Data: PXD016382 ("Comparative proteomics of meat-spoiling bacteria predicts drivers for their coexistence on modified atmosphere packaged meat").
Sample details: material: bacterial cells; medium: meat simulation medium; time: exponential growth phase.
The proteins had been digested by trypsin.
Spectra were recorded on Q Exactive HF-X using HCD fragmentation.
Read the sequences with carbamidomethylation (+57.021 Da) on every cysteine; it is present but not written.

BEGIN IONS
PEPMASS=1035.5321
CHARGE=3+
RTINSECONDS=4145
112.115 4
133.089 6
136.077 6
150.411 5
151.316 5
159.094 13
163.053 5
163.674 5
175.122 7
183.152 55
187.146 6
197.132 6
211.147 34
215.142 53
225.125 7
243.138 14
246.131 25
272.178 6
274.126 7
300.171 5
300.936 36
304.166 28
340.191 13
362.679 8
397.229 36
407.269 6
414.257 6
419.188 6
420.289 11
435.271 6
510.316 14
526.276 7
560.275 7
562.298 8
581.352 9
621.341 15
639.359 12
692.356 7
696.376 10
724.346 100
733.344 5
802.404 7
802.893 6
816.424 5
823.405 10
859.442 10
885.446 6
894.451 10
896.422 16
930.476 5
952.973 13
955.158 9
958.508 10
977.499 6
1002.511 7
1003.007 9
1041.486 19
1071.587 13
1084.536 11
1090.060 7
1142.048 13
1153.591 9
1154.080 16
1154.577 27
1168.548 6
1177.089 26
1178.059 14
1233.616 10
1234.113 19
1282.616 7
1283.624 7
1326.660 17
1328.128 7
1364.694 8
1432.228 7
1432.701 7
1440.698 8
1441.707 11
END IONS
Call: EIPIWIADYVLSTYGTGAIM(+15.99)AVPAHDER
Confidence: 99%
Theoretical neutral mass: 3103.5325 Da
Backbone bonds with an ion: 20 of 27
Source protein: Leucine--tRNA ligase (leuS, A0AAW8RHJ0)
Organism: Carnobacterium divergens
Observed mass: 3103.574 Da
Peak assignments: 175.122 -> y1 | 304.166 -> y2 | 419.188 -> y3 | 724.346 -> y6 | 362.679 -> y6++ | 823.405 -> y7 | 894.451 -> y8 | 1041.486 -> y9 | 1154.577 -> y10 | 1282.616 -> y12 | 692.356 -> y13++ | 1440.698 -> y14 | 802.404 -> y15++ | 896.422 -> y17++ | 952.973 -> y18++ | 1002.511 -> y19++ | 1177.089 -> y22++ | 1233.616 -> y23++ | 1326.660 -> y24++ | 243.138 -> b2 | 340.191 -> b3 | 639.359 -> b5 | 977.499 -> y9-CH4SO | 1168.548 -> y22-NH3++ | 225.125 -> b2-H2O | 435.271 -> b4-H2O | 621.341 -> b5-H2O | 215.142 -> a2 | 183.152 -> int. IP-CO | 197.132 -> int. VP | 211.147 -> int. IP | 397.229 -> int. PIW | 510.316 -> int. IPIW | 581.352 -> int. PIWIA | 696.376 -> int. PIWIAD | 136.077 -> Imm-Y | 159.094 -> Imm-W | 1003.007 -> y19++ 13C | 1234.113 -> y23++ 13C | 1283.624 -> y12 13C | 1441.707 -> y14 13C